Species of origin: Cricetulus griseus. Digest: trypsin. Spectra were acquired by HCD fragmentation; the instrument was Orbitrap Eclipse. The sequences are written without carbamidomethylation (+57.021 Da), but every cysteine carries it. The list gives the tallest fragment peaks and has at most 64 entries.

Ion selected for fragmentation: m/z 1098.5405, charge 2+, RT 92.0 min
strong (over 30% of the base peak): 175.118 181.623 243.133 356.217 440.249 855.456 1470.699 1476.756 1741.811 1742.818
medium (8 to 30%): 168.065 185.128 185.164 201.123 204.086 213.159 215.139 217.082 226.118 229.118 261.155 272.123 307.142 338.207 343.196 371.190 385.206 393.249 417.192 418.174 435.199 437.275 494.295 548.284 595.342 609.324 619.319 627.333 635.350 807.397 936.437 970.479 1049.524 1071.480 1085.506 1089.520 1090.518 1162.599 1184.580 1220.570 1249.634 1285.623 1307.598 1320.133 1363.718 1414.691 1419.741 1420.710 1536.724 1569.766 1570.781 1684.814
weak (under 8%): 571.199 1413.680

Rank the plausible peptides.
SESTDSLGGLSLLESTAIQCK
Estimated confidence: 0.99

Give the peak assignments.
* 217.08 = b2
* 307.14 = y2
* 417.19 = y3-H2O
* 418.17 = y3-NH3
* 435.20 = y3
* 548.28 = y4
* 619.32 = y5
* 807.40 = y7
* 936.44 = y8
* 1049.52 = y9
* 1089.52 = parent-H2O++
* 1162.60 = y10
* 1249.63 = y11
* 1419.74 = y13
* 1476.76 = y14
Probably mixed in: EILVGDVGQTVDDPYTTFVK [z=2] - b2 243.13, b3 356.22, y3 393.25, y4 494.30, y5 595.34, b6 627.33, y7 855.46, y8 970.48, y9 1085.51, y10 1184.58, y11 1285.62, y12 1413.68, y13 1470.70, y14 1569.77, y16 1741.81